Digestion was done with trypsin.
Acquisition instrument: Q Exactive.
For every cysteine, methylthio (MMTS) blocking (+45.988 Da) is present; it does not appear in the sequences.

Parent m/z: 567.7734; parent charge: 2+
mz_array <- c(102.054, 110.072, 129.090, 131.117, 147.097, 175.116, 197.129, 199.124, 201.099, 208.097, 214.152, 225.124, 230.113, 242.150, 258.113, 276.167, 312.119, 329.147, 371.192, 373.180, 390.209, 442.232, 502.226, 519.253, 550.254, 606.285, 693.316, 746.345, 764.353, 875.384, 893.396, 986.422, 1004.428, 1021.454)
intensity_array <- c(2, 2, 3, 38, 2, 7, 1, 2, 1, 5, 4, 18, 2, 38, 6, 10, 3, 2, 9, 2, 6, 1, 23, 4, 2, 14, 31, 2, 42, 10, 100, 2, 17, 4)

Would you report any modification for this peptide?
None.

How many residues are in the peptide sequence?
The peptide is 10 residues long.

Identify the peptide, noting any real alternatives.
LQEASSENTR - very high

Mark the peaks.
175.12 y1 | 276.17 y2 | 390.21 y3 | 519.25 y4 | 606.29 y5 | 693.32 y6 | 764.35 y7 | 893.40 y8 | 1021.45 y9 | 242.15 b2 | 371.19 b3 | 442.23 b4 | 373.18 y3-NH3 | 502.23 y4-NH3 | 746.35 y7-H2O | 875.38 y8-H2O | 1004.43 y9-NH3 | 225.12 b2-NH3 | 214.15 a2 | 329.15 internal QEA | 102.05 Imm-E

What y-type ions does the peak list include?
y1, y2, y3, y4, y5, y6, y7, y8 and y9.

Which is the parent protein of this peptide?
Ribosome binding protein 1 (RRBP1, A0A8V0Z8S8), residues 533 to 542 (not unique: other genes encoding it, 1).